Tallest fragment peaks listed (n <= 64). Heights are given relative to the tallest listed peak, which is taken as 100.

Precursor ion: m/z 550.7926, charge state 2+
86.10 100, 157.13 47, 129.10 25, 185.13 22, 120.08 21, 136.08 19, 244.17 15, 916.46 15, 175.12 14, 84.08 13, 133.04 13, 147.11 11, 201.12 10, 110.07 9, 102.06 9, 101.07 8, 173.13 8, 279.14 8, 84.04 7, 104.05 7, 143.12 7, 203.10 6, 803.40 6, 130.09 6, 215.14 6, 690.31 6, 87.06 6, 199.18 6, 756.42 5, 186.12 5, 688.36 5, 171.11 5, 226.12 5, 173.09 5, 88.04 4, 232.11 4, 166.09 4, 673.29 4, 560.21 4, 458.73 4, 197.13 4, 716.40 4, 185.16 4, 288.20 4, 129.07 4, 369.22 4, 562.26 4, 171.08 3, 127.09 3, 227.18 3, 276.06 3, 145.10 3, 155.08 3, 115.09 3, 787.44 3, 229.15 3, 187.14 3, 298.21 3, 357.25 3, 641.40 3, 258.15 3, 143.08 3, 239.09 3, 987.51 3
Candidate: AIC(cam)DANVLPK
Match probability: 99%
Close rivals: none
Modified residues: carbamidomethylation on C3
Elemental formula: C47H81N13O15S
Precursor mass error: +1.0 ppm
Matched intensity: 53%
Bond coverage: 6 of 9
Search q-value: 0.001
Protein match: Axoneme central apparatus protein (GL50803_0016202, A8BQI0)
Species: Giardia intestinalis
Residues the ladder does not order: A1-I2, A5-V7
Annotated peaks: 147.11 (y1); 244.17 (y2); 357.25 (y3); 641.40 (y6); 756.42 (y7); 916.46 (y8); 458.73 (y8^2); 185.13 (b2); 129.10 (y1-H2O); 130.09 (y1-NH3); 157.13 (a2); 276.06 (internal C(cam)D); 84.08 (imm(K-NH3)); 86.10 (imm(L/I)); 87.06 (imm(N)); 88.04 (imm(D)); 133.04 (imm(C(cam)))

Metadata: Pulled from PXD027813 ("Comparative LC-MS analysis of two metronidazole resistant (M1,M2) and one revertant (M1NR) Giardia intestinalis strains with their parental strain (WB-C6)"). Taxon: Giardia lamblia ATCC 50803. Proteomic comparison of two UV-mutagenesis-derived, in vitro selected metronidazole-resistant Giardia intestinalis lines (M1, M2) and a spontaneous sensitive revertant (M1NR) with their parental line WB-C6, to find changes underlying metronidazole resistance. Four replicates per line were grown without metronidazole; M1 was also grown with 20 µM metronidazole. The sample: material: trophozoite cells; medium: TYI-S-33; strain: WB-C6; genotype: parental, metronidazole sensitive. The peptides come from proteins digested with trypsin. Precursors were fragmented using HCD; instrument: Q Exactive Plus.